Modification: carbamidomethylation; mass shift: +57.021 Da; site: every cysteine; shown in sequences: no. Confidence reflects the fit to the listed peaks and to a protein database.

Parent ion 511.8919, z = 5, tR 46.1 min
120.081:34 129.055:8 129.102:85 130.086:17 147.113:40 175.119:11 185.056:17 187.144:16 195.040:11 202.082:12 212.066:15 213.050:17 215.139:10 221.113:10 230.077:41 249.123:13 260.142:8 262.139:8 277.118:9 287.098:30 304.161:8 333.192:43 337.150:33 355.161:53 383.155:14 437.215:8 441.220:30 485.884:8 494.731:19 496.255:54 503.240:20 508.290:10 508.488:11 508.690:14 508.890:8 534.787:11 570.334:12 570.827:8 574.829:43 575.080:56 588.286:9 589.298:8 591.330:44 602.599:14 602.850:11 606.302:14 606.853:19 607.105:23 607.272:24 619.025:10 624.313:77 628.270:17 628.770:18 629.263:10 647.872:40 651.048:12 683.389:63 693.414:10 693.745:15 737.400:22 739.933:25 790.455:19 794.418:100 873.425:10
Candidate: MKSMKLEKTLALLRPNLFHER
Confidence in the match: confident
Close rivals: -
Calculated monoisotopic mass: 2554.4240 Da | Precursor error: -0.3 ppm | Share of listed intensity explained: 26% | Cleavages seen: 13 of 20 | From protein: Thioredoxin domain-containing protein 3 (NME8, Q8N427) | Protein's organism: Homo sapiens | Observed mass: 2554.423 Da | Stretches of unproven order: M1-K2, S3-M4, K5-K8, R14-N16
Fragment annotation:
immonium F	120.081
y1	175.119
y3++	221.113
b2	260.142
y2	304.161
y3	441.220
prec-H2O^5	508.290
prec-NH3^5	508.488
prec-NH3^5 13C	508.690
prec-NH3^5 13C2	508.890
y8++	534.787
y4	588.286
y9++	591.330
b16+++	619.025
y10++	647.872
y11++	683.389
y17+++	693.414
y17+++ 13C	693.745
y12++	739.933
y13++	790.455

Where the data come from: The sample is from Homo sapiens. Proteins were digested with trypsin. Peptides were fragmented with HCD.